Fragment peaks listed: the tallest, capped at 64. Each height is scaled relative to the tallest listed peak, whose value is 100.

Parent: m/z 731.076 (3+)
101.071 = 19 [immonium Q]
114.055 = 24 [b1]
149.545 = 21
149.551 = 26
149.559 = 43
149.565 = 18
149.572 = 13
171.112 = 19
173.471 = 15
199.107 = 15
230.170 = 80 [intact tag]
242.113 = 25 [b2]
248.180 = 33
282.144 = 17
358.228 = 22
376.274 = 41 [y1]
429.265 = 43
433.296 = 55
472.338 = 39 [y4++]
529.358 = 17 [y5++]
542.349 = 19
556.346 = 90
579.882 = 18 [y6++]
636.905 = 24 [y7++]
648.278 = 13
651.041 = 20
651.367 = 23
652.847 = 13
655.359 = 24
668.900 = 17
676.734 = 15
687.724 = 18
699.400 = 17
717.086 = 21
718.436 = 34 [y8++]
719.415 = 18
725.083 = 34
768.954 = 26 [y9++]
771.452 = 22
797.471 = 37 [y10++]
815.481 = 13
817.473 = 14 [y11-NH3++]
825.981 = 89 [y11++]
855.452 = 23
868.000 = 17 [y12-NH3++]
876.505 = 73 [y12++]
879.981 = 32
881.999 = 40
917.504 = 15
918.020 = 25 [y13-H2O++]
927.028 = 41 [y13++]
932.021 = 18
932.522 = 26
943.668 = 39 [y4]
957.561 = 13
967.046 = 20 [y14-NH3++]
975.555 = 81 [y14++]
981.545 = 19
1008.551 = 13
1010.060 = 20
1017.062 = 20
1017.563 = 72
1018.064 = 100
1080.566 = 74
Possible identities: {"[Acetyl]-AQPTTGGTYNTNPLK[TMT6plex]K[TMT6plex]": 0.99}
Mods: acetylation on the N-terminus, a TMT 6/10/11-plex tag on K15 and a TMT 6/10/11-plex tag on K16
Theoretical neutral mass: 2190.2050 Da
Protein: Putative GTP-binding protein (CTHT_0039390, G0S496)
Taxon: Chaetomium thermophilum
Precursor neutral mass: 2190.206 Da

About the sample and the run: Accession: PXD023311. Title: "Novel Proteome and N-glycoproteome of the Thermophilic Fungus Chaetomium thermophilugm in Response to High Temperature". organism=Thermochaetoides thermophila. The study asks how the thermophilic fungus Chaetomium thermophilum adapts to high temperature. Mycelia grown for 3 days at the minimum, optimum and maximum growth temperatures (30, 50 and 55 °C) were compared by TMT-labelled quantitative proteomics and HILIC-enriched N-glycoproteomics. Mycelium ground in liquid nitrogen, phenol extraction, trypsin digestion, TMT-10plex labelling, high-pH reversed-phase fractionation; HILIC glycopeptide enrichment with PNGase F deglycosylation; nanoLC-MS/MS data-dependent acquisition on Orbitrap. Sample details: strain: CGMCC 3.17990; material: mycelium; medium: CCM medium; time: 3 days growth; temperature: 30, 50 and 55 °C mixed in one TMT set; fraction: 16. Proteolysis was carried out with trypsin. Setup: Q Exactive Plus, HCD.